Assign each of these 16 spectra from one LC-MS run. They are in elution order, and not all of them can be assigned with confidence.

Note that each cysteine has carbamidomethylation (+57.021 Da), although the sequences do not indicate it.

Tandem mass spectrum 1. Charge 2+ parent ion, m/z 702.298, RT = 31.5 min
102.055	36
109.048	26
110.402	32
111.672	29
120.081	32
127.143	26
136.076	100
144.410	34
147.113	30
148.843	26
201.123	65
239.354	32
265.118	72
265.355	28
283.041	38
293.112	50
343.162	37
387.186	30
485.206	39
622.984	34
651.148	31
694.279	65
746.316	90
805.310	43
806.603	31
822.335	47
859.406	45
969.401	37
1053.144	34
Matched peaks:
| m/z | ion |
|---|---|
| 147.113 | y1 +K |
| 694.279 | y7 |
| 822.335 | y8 +Q |
| 969.401 | y9 +F |
| 485.206 | y9^2+ |
| 293.112 | b2 +YE |
| 805.310 | y8-NH3 |
| 265.118 | a2 |
| 102.055 | Imm-E |
| 120.081 | Imm-F |
| 136.076 | Imm-Y |
Likeliest peptide: YEAAFQGSCEGGK
How sure: very likely
PTMs: only the fixed ones; Chemical formula: C59H86N16O22S; Monoisotopic mass: 1402.5823 Da; Bonds covered: 5 of 12; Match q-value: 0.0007; Taxon: Sparus aurata; Precursor neutral mass: 1402.581 Da

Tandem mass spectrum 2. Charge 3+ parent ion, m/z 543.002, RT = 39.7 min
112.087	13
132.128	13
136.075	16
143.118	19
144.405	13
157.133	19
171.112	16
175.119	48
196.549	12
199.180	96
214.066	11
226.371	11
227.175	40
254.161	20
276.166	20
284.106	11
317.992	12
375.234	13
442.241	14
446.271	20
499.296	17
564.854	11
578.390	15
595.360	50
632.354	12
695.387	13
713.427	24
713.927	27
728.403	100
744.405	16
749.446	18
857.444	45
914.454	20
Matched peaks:
| m/z | ion |
|---|---|
| 175.119 | y1 +R |
| 499.296 | y4 +PQV |
| 595.360 | y11^2+ |
| 564.854 | b11^2+ |
| 713.427 | y13-NH3^2+ |
| 157.133 | a2 |
| 112.087 | Imm-R-NH3 |
| 713.927 | y13-NH3^2+ iso1 |
Likeliest peptide: IAPRPVAGPLRPQVR
How sure: toss-up
Precursor neutral mass: 1625.984 Da
Likely also present: LIEPNAAVTR (2+), giving b2 227.175, y2 276.166, y3 375.234, y4 446.271, y7 728.403, y8 857.444

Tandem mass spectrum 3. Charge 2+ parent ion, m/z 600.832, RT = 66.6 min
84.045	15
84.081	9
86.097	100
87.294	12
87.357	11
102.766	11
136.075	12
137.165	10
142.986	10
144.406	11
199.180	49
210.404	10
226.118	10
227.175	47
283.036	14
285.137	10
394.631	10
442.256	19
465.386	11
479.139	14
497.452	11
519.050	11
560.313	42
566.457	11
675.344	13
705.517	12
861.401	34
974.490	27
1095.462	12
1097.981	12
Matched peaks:
| m/z | ion |
|---|---|
| 560.313 | y5 |
| 675.344 | y6 +D |
| 861.401 | y8 +DA |
| 974.490 | y9 +I |
| 227.175 | b2 +IL |
| 199.180 | a2 |
| 84.045 | Imm-Q-NH3 |
| 86.097 | Imm-L/I |
Likeliest peptide: ILIDADSGLQR
How sure: very likely
PTMs: none; Chemical formula: C51H89N15O18; Monoisotopic mass: 1199.6510 Da; Bonds covered: 4 of 10; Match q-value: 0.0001; Taxon: Sparus aurata; Precursor neutral mass: 1199.649 Da

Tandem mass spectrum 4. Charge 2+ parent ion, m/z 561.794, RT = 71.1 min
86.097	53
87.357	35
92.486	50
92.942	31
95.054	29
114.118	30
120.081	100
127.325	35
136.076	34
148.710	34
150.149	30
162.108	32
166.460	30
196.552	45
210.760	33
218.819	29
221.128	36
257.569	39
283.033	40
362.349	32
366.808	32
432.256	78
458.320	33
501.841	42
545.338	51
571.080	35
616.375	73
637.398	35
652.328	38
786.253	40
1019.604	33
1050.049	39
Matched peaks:
| m/z | ion |
|---|---|
| 432.256 | y4 |
| 545.338 | y5 +L |
| 616.375 | y6 +A |
| 86.097 | Imm-L/I |
| 120.081 | Imm-F |
Likeliest peptide: EETFALASVR
How sure: very likely
PTMs: none; Chemical formula: C49H79N13O17; Monoisotopic mass: 1121.5717 Da; Bonds covered: 3 of 9; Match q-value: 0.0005; Taxon: Sparus aurata; Precursor neutral mass: 1121.573 Da

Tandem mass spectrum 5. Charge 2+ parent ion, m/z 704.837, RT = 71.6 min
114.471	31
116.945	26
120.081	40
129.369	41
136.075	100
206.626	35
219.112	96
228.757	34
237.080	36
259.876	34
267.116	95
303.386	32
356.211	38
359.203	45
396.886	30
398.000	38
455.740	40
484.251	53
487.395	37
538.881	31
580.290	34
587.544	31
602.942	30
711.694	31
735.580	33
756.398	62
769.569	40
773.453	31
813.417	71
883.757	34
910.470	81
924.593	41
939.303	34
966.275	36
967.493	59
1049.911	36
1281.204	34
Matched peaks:
| m/z | ion |
|---|---|
| 359.203 | y3 +PSR |
| 756.398 | y7 |
| 813.417 | y8 +G |
| 910.470 | y9 +P |
| 455.740 | y9^2+ |
| 967.493 | y10 +G |
| 484.251 | y10^2+ |
| 267.116 | a2 |
| 120.081 | Imm-F |
| 136.075 | Imm-Y |
Likeliest peptide: YMFGPGPSNVPSR
How sure: very likely
PTMs: none; Chemical formula: C63H93N17O18S; Monoisotopic mass: 1407.6605 Da; Bonds covered: 5 of 12; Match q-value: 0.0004; Taxon: Sparus aurata; Precursor neutral mass: 1407.659 Da

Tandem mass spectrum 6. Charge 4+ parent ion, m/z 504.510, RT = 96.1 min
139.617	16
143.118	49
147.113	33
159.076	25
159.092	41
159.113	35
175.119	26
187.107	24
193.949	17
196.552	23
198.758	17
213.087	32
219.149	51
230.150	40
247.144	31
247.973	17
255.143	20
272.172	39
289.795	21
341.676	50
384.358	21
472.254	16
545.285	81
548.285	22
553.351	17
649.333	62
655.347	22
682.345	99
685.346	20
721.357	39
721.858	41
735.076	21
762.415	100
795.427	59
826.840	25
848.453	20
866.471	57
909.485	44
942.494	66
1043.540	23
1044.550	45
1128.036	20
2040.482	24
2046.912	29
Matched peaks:
| m/z | ion |
|---|---|
| 175.119 | y1 +R |
| 272.172 | y2 +P |
| 545.285 | y4 +CL |
| 682.345 | y5 +H |
| 341.676 | y5^2+ |
| 795.427 | y6 +L |
| 942.494 | y7 +F |
| 1043.540 | y8 +T |
| 721.357 | y11^2+ +PDW |
| 159.076 | b2 +TG |
| 255.143 | y2-NH3 |
| 548.285 | int. WTFL |
| 159.092 | Imm-W |
| 721.858 | y11^2+ iso1 |
Likeliest peptide: TGSVTKPDWTFLHCLPR
How sure: near certain
PTMs: only the fixed ones; Chemical formula: C91H139N25O25S; Monoisotopic mass: 2014.0095 Da; Bonds covered: 9 of 16; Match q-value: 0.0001; Taxon: Sparus aurata; Precursor neutral mass: 2014.011 Da

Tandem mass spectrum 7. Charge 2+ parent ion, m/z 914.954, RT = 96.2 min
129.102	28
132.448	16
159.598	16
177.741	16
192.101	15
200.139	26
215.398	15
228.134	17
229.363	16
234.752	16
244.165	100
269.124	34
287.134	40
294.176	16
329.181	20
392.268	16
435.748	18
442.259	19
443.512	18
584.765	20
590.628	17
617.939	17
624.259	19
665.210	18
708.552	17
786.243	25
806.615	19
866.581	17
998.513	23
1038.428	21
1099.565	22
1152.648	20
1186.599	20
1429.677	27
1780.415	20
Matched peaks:
| m/z | ion |
|---|---|
| 244.165 | y2 +PK |
| 998.513 | y8 |
| 1099.565 | y9 +T |
| 1186.599 | y10 +S |
| 1429.677 | y12 +EN |
| 287.134 | b3 +ATN |
| 129.102 | y1-H2O |
| 269.124 | b3-H2O |
| 329.181 | int. TNL |
Likeliest peptide: ATNLENSTYDLYSIPK
How sure: very likely
PTMs: none; Chemical formula: C81H125N19O29; Monoisotopic mass: 1827.8891 Da; Bonds covered: 6 of 15; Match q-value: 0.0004; Taxon: Sparus aurata; Precursor neutral mass: 1827.893 Da

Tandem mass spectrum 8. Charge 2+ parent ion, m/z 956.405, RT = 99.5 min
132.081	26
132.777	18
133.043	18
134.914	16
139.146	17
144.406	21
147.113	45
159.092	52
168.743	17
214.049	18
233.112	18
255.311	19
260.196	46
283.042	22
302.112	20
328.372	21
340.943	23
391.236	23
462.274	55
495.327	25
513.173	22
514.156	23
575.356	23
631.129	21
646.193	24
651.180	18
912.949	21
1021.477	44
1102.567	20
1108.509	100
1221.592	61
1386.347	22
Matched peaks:
| m/z | ion |
|---|---|
| 147.113 | y1 +K |
| 260.196 | y2 +I |
| 391.236 | y3 +M |
| 462.274 | y4 +A |
| 575.356 | y5 +I |
| 1021.477 | y9 |
| 1108.509 | y10 +S |
| 1221.592 | y11 +L |
| 302.112 | b2 +WD |
| 513.173 | b4-H2O |
| 514.156 | b4-NH3 |
| 133.043 | Imm-C(cam) |
| 159.092 | Imm-W |
Likeliest peptide: WDDNCLSCGNDIAMIK
How sure: near certain
PTMs: only the fixed ones; Chemical formula: C78H122N22O28S3; Monoisotopic mass: 1910.7961 Da; Bonds covered: 9 of 15; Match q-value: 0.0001; Taxon: Sparus aurata; Precursor neutral mass: 1910.795 Da

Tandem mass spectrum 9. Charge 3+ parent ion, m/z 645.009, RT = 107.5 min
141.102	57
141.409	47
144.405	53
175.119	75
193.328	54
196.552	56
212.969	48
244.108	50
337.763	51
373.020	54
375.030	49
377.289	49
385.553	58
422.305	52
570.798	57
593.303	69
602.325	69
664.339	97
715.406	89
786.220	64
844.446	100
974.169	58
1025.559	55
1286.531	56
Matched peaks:
| m/z | ion |
|---|---|
| 175.119 | y1 +R |
| 602.325 | y5 |
| 715.406 | y6 +L |
| 844.446 | y7 +E |
| 593.303 | b6 |
| 664.339 | b7 +A |
Likeliest peptide: GHVDALAPTVQELANLER
How sure: very likely
PTMs: none; Chemical formula: C83H137N25O28; Monoisotopic mass: 1932.0065 Da; Bonds covered: 6 of 17; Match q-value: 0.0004; Taxon: Sparus aurata; Precursor neutral mass: 1932.005 Da

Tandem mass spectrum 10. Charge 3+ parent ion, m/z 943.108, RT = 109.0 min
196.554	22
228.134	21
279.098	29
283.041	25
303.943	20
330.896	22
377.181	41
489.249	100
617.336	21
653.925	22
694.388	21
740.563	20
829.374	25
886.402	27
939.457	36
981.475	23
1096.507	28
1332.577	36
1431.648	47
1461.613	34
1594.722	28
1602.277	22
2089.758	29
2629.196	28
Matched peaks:
| m/z | ion |
|---|---|
| 489.249 | y5 |
| 617.336 | y6 +K |
| 981.475 | y9 +SNY |
| 1096.507 | y10 +D |
| 1431.648 | y13 +GFM |
| 1594.722 | y14 +Y |
| 939.457 | b11-H2O |
| 1332.577 | b26-NH3^2+ |
Likeliest peptide: QPVSVGGSGSTYIYGFMDSNYKPGMGK
How sure: toss-up
Precursor neutral mass: 2826.302 Da

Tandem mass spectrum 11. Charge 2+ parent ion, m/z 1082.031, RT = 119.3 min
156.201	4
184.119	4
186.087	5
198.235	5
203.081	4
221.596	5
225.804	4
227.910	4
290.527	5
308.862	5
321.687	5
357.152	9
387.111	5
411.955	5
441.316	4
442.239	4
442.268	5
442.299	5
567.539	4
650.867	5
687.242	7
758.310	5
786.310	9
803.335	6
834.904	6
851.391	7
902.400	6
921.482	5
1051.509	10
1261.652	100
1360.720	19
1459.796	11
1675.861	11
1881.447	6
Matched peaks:
| m/z | ion |
|---|---|
| 851.391 | y8 |
| 1051.509 | y10 +SL |
| 1261.652 | y12 +PL |
| 1360.720 | y13 +V |
| 1459.796 | y14 +V |
| 1675.861 | y16 +SE |
| 186.087 | b2 +NA |
| 357.152 | b4 +GN |
| 803.335 | b8 |
| 902.400 | b9 +V |
| 687.242 | b7-NH3 |
| 786.310 | b8-NH3 |
Likeliest peptide: NAGNMSEVVPLSLSGAEQGFR
How sure: very likely
PTMs: none; Chemical formula: C91H147N27O32S; Monoisotopic mass: 2162.0426 Da; Bonds covered: 8 of 20; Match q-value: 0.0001; Taxon: Sparus aurata; Precursor neutral mass: 2162.047 Da

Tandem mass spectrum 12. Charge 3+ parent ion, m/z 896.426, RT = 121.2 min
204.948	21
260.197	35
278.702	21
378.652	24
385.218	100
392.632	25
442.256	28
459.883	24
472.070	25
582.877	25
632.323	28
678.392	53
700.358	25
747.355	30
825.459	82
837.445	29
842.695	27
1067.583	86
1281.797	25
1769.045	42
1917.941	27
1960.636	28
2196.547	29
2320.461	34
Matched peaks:
| m/z | ion |
|---|---|
| 260.197 | y2 +IK |
| 632.323 | y6 |
| 747.355 | y7 +D |
| 385.218 | b3 +RLD |
| 678.392 | b6 +PPV |
| 825.459 | b7 +F |
| 1067.583 | b9 +IE |
Likeliest peptide: RLDPPVFIEPLEDCCVDEGADIK
How sure: very likely
PTMs: only the fixed ones; Chemical formula: C116H183N29O40S2; Monoisotopic mass: 2686.2619 Da; Bonds covered: 7 of 22; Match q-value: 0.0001; Taxon: Sparus aurata; Precursor neutral mass: 2686.256 Da

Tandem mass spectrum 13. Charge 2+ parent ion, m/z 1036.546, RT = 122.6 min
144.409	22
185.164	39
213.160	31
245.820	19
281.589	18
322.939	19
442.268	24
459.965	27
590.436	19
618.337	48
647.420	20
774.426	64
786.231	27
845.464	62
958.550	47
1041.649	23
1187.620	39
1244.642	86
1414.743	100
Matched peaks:
| m/z | ion |
|---|---|
| 618.337 | y5 |
| 774.426 | y7 +GV |
| 845.464 | y8 +A |
| 958.550 | y9 +L |
| 1187.620 | y11 +ND |
| 1244.642 | y12 +G |
| 1414.743 | y14 +GL |
| 213.160 | b2 +VI |
| 185.164 | a2 |
Likeliest peptide: VIESTQGLGNDLAGVMALQR
How sure: very likely
PTMs: none; Chemical formula: C87H150N26O30S; Monoisotopic mass: 2071.0732 Da; Bonds covered: 8 of 19; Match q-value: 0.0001; Taxon: Sparus aurata; Precursor neutral mass: 2071.077 Da

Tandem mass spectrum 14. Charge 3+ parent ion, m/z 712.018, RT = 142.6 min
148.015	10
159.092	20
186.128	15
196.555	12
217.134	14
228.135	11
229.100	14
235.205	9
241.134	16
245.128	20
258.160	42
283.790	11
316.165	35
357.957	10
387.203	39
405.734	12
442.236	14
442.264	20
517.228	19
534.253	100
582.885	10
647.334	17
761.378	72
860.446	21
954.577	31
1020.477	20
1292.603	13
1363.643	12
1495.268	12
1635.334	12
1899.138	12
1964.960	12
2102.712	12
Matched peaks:
| m/z | ion |
|---|---|
| 534.253 | y4 |
| 647.334 | y5 +I |
| 761.378 | y6 +N |
| 860.446 | y7 +V |
| 1020.477 | y8 +C |
| 1292.603 | y11 +SAN |
| 1363.643 | y12 +A |
| 517.228 | y4-NH3 |
| 258.160 | a2 |
| 217.134 | int. PF-CO |
| 228.135 | int. NI |
| 229.100 | int. PM |
| 245.128 | int. PF |
| 316.165 | int. PFA |
| 387.203 | int. PFAA |
| 159.092 | Imm-W |
Likeliest peptide: WVPFAAVASANCVNIPMMR
How sure: very likely
PTMs: only the fixed ones; Chemical formula: C95H148N26O24S3; Monoisotopic mass: 2133.0322 Da; Bonds covered: 7 of 18; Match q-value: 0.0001; Taxon: Sparus aurata; Precursor neutral mass: 2133.032 Da

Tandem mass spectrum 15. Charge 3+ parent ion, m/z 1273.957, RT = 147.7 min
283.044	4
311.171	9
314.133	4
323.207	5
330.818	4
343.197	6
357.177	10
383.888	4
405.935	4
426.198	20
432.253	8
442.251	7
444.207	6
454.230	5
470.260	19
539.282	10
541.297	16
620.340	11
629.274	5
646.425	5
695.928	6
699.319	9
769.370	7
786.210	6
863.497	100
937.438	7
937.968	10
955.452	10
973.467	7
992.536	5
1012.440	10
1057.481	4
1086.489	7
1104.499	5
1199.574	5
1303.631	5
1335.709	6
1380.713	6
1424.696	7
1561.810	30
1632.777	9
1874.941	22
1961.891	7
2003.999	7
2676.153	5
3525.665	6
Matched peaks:
| m/z | ion |
|---|---|
| 470.260 | y4 |
| 541.297 | y5 +A |
| 863.497 | y8 +PPK |
| 432.253 | y8^2+ |
| 992.536 | y9 +E |
| 1335.709 | y12 +TEL |
| 1561.810 | y14 +PE |
| 1874.941 | y17 +PSE |
| 937.968 | y17^2+ |
| 2003.999 | y18 +E |
| 357.177 | b3 +DLQ |
| 444.207 | b4 +S |
| 973.467 | b8 |
| 1104.499 | b9 +M |
| 426.198 | b4-H2O |
| 539.282 | b5-H2O |
| 769.370 | b7-H2O |
| 955.452 | b8-H2O |
| 1086.489 | b9-H2O |
| 1199.574 | b10-H2O |
| 314.133 | int. EPS |
| 323.207 | int. PPK |
| 343.197 | int. LQT |
| 620.340 | int. PPKAPE |
| 699.319 | int. PETELE |
Likeliest peptide: DLQSLETWMLQTLQEEPSEPETELEPPKAPEPK
How sure: very likely
PTMs: none; Chemical formula: C168H263N39O60S; Monoisotopic mass: 3818.8448 Da; Bonds covered: 12 of 32; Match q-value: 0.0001; Taxon: Sparus aurata; Precursor neutral mass: 3818.849 Da

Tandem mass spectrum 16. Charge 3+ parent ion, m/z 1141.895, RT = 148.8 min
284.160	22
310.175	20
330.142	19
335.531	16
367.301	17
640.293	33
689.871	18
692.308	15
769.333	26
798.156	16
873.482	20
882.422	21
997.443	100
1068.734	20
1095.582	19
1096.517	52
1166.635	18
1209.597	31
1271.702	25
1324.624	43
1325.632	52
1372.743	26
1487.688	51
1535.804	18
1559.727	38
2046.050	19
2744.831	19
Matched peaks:
| m/z | ion |
|---|---|
| 310.175 | y2 +YK |
| 640.293 | y5 +NDT |
| 769.333 | y6 +E |
| 882.422 | y7 +I |
| 997.443 | y8 +D |
| 1096.517 | y9 +V |
| 1209.597 | y10 +L |
| 1324.624 | y11 +D |
| 1487.688 | y12 +Y |
| 1271.702 | b12 |
| 1372.743 | b13 +T |
| 1535.804 | b14 +Y |
| 284.160 | int. PVS |
| 1325.632 | y11 iso1 |
Likeliest peptide: GLDPVSPILHELTYQAMAYDLVDIENDTYK
How sure: very likely
PTMs: none; Chemical formula: C154H235N35O51S; Monoisotopic mass: 3422.6592 Da; Bonds covered: 12 of 29; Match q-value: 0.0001; Taxon: Sparus aurata; Precursor neutral mass: 3422.663 Da

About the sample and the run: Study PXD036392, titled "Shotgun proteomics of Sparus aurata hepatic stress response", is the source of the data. Sample origin: Sparus aurata. Recorded for this sample: material: liver; trial: net handling; time: 45 days. Proteolytic enzyme: trypsin. Data were collected on Q Exactive.